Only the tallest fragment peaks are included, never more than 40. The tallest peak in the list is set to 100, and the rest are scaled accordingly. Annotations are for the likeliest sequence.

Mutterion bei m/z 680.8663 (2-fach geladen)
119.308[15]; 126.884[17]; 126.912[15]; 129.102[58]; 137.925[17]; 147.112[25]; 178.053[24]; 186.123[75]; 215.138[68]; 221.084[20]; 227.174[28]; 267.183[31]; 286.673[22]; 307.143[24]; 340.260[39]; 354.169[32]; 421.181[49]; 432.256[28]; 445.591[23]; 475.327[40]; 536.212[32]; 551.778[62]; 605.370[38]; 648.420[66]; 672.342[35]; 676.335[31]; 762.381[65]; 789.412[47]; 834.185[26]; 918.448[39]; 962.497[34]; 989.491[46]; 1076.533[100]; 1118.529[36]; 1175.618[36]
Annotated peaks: 147.112: y1 +K, 307.143: y2 +C[Carbamidomethyl], 421.181: y3 +N, 536.212: y4 +D, 762.381: y6 +II, 962.497: y8 +SI, 1076.533: y9 +N, 186.123: b2 +GK, 129.102: y1-H2O, 267.183: b3-H2O, 340.260: internal III
Proposed peptide: GKVNSIIIDNC[Carbamidomethyl]K
How sure: 99%
Modifications: carbamidomethylation on C11 | Chemical formula: C57H101N17O19S | Mass error: +0.0 ppm | Cleavages seen: 8 of 11 | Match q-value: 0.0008 | Source protein: Adenylyl cyclase-associated protein 2 (CAP2, P40123) | Residues: 368-379 | Organism: Homo sapiens | Order taken from the database: G1-K2, S5-I6

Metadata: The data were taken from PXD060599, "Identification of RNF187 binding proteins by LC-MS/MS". The sample was taken from Homo sapiens. Conditions of this sample: strain: human spermatogonial stem cell line; material: cell lysate immunoprecipitate; treatment: Flag-RNF187 bait (anti-Flag IP); genotype: overexpression of Flag-RNF187; medium: DMEM/F-12 with 10% FBS; extract: anti-Flag immunoprecipitation, in-gel tryptic digest. For digestion, trypsin was used. Acquired on Orbitrap Fusion Lumos. Charge deconvolution was applied to those fragments whose charge was readable.